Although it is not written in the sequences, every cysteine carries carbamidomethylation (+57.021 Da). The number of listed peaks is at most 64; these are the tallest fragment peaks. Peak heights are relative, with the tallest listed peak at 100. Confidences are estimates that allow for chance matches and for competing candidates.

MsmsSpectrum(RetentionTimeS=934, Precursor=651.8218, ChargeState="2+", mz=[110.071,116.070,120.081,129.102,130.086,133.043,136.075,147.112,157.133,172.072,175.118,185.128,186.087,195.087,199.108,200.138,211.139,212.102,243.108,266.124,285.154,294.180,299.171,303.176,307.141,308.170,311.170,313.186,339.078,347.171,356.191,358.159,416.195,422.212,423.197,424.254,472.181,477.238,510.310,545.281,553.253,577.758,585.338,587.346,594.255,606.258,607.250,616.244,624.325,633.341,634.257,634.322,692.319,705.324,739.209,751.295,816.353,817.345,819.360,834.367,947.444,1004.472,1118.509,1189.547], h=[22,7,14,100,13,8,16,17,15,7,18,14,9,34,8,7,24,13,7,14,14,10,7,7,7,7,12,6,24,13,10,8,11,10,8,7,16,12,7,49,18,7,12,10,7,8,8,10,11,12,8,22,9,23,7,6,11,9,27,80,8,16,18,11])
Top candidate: IANGIENNSSGAR - 99%
Mods: none
Share of listed intensity explained: 29%
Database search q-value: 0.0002
From protein: E3 ubiquitin-protein ligase UBR4-like isoform X1 (LOC116290180, A0A6P8HBM5)
Location: 2059-2071
Stretches of unproven order: G11-A12
Labelled peaks: 157.13 = a2 | 175.12 = y1 | 185.13 = b2 | 243.11 = internal ANG | 285.15 = internal NGI | 299.17 = b3 | 303.18 = y3 | 356.19 = b4 | 477.24 = y5 | 705.32 = y7 | 816.35 = y8-H2O | 817.35 = y8-NH3 | 834.37 = y8 | 947.44 = y9 | 1004.47 = y10 | 1118.51 = y11 | 1189.55 = y12

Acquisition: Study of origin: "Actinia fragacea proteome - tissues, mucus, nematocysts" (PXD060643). Biological source: Actinia fragacea. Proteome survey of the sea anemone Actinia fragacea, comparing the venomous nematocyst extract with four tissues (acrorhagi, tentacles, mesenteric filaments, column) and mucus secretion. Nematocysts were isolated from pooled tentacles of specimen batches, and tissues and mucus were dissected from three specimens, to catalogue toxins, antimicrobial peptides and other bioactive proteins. Digested with trypsin. What were the spectra measured on? Q Exactive HF.